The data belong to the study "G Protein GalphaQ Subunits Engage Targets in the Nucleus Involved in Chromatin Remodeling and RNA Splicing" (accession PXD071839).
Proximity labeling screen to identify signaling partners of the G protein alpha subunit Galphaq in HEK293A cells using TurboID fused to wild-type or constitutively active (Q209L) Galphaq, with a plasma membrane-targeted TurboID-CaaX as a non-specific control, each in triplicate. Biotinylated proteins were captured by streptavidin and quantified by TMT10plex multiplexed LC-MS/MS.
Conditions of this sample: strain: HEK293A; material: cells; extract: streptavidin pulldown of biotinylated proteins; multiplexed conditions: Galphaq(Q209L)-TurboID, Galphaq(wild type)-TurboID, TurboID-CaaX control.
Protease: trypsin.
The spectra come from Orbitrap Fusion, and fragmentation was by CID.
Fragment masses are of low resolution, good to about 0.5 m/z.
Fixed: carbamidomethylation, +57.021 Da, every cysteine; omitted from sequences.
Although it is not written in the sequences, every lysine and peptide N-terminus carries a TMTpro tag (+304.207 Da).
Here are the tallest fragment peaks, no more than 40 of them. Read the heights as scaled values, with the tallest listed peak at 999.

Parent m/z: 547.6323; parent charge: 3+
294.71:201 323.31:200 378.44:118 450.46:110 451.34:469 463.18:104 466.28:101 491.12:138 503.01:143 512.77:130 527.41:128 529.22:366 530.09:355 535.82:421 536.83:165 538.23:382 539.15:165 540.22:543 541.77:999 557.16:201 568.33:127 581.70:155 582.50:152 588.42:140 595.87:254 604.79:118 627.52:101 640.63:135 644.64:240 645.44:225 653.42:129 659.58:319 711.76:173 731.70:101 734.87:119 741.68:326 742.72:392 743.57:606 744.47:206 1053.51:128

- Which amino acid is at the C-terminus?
  Lysine (K)

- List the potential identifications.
  GSSTSGSQGHK [99%]

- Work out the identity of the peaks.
  y_2 2+ (294.71) | y_3 2+ (323.31) | y_6-H2O 2+ (450.46) | y_1 (451.34) | y_7 2+ (503.01) | b_9 2+ (527.41) | precursor-H2O 3+ (541.77) | y_2 (588.42) | b_10 2+ (595.87) | y_10 2+ (640.63) | b_9 (1053.51)

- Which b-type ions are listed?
  b9 and b10.